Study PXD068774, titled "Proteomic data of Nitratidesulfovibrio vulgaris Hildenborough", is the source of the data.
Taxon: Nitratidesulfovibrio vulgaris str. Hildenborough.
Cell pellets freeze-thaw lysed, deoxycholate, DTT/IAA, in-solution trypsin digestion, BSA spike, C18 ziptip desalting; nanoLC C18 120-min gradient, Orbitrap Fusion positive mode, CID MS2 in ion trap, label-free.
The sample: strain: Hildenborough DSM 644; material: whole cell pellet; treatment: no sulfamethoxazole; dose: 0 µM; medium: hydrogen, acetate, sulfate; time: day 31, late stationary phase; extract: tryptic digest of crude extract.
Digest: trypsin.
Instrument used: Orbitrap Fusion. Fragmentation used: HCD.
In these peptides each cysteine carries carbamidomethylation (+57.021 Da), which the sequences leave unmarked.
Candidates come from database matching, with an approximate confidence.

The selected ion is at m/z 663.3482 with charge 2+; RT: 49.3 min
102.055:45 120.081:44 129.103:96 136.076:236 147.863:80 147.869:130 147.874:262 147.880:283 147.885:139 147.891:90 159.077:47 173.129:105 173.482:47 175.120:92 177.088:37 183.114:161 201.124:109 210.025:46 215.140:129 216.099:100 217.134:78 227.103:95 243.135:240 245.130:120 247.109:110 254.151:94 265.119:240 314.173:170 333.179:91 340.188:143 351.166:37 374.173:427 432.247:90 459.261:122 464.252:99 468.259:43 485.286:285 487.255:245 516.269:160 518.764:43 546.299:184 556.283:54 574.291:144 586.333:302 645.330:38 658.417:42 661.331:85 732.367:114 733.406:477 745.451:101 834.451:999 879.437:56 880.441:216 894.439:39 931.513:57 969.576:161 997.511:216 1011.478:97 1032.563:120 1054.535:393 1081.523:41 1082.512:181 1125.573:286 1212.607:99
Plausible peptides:
  LSAGYTFTPNVR [0.99]
PTMs: none
Molecular formula: C60H92N16O18
Calculated monoisotopic mass: 1324.6776 Da
Precursor mass error: +3.2 ppm
Intensity explained: 46%
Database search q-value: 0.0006
From protein: Hydrogenase expression/formation protein HupD (hupD, Q72AR9)
Taxon: Nitratidesulfovibrio vulgaris
Observed mass: 1324.682 Da
Order taken from the database: P9-V11
Fragment matches: y(1) +R = 175.120; y(4) +PNV = 485.286; y(5) +T = 586.333; y(6) +F = 733.406; y(7) +T = 834.451; y(8) +Y = 997.511; y(9) +G = 1054.535; y(10) +A = 1125.573; y(11) +S = 1212.607; b(2) +LS = 201.124; y(4)-NH3 = 468.259; y(9)-H2O^2 = 518.764; b(2)-H2O = 183.114; b(3)-H2O = 254.151; a(2) = 173.129; internal SA = 159.077; internal SAG = 216.099; internal YT-H2O = 247.109; internal YT = 265.119; imm(F) = 120.081; imm(Y) = 136.076
Apparently also in the isolation window: LEAMFADGTVNR, 2+, precursor 662.32. Ions: b(2) = 243.135; b(3) = 314.173; y(5) = 546.299; y(6) = 661.331; y(7) = 732.367; y(8) = 879.437